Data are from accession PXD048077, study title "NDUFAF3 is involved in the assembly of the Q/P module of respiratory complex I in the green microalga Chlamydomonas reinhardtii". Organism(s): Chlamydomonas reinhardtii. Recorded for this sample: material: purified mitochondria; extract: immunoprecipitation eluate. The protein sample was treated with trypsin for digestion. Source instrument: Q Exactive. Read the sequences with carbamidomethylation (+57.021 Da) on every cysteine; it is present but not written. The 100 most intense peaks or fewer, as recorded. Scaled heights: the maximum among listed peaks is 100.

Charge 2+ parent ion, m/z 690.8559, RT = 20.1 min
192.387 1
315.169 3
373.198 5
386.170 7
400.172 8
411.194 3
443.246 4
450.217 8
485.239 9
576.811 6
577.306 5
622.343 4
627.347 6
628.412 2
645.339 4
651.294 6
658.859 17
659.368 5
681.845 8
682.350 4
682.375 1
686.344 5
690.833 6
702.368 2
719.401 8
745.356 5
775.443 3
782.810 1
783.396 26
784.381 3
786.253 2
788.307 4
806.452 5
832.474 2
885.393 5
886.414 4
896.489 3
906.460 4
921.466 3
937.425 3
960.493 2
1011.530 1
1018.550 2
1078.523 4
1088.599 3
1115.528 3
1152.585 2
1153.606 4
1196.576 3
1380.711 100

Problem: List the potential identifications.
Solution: EVAANLPHVM(ox)QR [99%]

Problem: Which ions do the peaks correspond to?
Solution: 1380.711 -> p, 783.396 -> y6, 658.859 -> p-CH4SO++, 485.239 -> b5, 450.217 -> y3, 719.401 -> y6-CH4SO, 681.845 -> p-H2O++, 576.811 -> y10++, 686.344 -> y5, 622.343 -> y5-CH4SO, 1078.523 -> b10, 682.350 -> p-H2O++ 13C, 1088.599 -> y10-CH4SO, 896.489 -> y7, 1152.585 -> y10